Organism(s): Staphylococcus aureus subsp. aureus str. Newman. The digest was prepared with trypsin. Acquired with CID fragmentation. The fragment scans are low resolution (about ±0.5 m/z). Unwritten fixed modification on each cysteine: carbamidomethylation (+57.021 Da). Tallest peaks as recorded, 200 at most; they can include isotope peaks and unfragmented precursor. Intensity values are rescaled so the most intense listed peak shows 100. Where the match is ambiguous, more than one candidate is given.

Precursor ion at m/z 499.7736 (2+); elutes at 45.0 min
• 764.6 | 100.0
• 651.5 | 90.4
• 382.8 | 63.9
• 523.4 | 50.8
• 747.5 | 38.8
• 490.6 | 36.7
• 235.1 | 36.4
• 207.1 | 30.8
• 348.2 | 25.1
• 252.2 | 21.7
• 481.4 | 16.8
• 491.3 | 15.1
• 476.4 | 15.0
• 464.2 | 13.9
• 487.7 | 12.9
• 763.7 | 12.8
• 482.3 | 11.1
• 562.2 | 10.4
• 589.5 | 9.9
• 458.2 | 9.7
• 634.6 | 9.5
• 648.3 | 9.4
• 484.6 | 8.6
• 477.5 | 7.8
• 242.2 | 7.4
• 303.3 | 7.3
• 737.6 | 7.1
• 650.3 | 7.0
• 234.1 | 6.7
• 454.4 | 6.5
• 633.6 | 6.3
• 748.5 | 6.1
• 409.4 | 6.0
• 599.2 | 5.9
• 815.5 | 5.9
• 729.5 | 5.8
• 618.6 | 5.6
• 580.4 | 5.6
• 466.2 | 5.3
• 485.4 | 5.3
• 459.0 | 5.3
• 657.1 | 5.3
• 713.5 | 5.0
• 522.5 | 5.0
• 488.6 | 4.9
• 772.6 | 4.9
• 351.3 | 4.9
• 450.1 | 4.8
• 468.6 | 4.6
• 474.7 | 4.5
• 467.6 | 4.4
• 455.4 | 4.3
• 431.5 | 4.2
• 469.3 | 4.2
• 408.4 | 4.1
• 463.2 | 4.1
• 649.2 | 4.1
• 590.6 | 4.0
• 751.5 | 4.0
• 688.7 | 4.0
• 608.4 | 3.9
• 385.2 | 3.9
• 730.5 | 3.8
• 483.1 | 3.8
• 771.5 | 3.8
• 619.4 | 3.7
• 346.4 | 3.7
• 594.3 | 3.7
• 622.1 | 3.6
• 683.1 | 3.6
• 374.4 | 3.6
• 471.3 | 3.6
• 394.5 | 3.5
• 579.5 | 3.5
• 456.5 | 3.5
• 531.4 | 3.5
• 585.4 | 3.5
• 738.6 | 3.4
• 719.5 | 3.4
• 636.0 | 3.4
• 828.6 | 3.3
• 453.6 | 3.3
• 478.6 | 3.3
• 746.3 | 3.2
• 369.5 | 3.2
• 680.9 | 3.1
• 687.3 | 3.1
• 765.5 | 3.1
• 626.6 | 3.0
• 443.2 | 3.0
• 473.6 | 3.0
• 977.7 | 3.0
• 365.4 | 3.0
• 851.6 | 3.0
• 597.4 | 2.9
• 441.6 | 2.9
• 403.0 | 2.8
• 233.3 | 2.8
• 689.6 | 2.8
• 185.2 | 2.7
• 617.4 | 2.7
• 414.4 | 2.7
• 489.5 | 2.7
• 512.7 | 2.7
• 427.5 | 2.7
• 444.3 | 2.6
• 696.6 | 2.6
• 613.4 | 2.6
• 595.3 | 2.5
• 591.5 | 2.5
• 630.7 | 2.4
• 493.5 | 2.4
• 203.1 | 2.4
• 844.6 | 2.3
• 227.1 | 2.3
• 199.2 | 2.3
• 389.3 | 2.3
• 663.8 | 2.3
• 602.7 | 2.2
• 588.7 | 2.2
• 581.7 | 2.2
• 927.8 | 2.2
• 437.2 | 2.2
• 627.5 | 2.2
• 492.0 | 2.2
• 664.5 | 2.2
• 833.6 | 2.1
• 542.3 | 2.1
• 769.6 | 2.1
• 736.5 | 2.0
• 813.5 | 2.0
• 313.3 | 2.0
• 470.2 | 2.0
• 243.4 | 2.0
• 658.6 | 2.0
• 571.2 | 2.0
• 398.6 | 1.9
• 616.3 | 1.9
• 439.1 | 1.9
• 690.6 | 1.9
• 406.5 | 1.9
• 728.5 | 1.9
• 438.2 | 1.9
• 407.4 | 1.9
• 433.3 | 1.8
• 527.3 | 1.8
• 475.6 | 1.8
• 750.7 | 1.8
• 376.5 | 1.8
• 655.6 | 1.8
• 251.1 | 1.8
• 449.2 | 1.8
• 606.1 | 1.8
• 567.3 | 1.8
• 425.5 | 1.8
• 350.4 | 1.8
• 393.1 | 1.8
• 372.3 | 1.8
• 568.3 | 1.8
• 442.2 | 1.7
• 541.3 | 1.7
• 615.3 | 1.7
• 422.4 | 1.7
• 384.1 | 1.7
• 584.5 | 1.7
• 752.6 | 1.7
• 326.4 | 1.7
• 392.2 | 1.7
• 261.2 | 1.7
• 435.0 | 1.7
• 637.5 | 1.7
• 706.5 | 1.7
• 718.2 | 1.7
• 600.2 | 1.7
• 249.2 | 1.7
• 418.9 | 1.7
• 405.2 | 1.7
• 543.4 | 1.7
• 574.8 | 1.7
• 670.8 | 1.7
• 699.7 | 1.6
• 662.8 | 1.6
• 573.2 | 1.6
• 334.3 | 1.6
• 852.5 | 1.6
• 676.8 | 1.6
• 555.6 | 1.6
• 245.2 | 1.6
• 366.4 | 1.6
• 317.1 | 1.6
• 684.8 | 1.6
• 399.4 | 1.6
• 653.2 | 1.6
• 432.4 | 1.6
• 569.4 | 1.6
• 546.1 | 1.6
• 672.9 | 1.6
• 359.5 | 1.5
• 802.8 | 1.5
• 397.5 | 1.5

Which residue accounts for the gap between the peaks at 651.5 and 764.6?
The match is leucine or isoleucine (L/I): gap 113.1, residue mass 113.1.

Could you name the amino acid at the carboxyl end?
The residue is lysine (K).

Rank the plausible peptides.
1) AYIQGDVPK(+8) 0.99

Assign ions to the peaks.
mz,ion
207.1,a2
235.1,b2
252.2,y2
348.2,b3
351.3,y3
382.8,y7^2
458.2,b4-H2O
464.2,y8^2
476.4,b4
490.6,precursor-H2O^2
523.4,y5
648.3,b6
649.2,b6 iso1
651.5,y6
747.5,b7
748.5,b7 iso1
764.6,y7
765.5,y7 iso1